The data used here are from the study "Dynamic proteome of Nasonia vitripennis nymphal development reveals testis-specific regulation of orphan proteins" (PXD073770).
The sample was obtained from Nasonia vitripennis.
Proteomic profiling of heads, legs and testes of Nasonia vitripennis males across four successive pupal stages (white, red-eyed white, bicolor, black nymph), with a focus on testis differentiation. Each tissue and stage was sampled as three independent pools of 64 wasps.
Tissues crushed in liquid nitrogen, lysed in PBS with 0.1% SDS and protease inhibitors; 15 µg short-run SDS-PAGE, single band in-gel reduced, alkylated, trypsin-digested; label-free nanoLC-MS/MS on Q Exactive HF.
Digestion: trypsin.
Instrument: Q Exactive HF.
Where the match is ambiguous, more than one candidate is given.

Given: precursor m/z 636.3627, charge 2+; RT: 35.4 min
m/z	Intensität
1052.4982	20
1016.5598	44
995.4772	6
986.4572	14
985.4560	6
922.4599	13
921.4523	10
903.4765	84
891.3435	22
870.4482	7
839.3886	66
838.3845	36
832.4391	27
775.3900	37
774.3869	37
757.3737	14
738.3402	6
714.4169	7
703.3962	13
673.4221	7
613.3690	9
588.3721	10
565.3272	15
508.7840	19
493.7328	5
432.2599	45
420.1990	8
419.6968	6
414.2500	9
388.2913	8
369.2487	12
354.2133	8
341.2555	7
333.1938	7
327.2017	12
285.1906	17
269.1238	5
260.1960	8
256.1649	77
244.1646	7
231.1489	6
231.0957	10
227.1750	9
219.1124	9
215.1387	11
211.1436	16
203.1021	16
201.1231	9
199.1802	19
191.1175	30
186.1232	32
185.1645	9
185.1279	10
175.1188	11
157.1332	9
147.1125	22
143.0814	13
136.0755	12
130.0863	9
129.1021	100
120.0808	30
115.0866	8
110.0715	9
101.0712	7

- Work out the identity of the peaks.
  115.0866: a2
129.1021: y1-H2O
130.0863: y1-NH3
143.0814: b2
147.1125: y1
256.1649: b3
260.1960: y2
341.2555: a4
369.2487: b4
388.2913: y3
508.7840: y9 2+
565.3272: y10 2+
588.3721: y5
703.3962: y6
832.4391: y7
903.4765: y8
1016.5598: y9

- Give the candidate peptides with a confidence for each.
  AAIIAEDAEKIK - high, 99%
Probable co-eluting peptide: VGKFPFM(+15.99)ANSR, 2+, precursor 635.33. Ions: y1 175.1188, b3 285.1906, b4 432.2599, y7 838.3845, y8 985.4560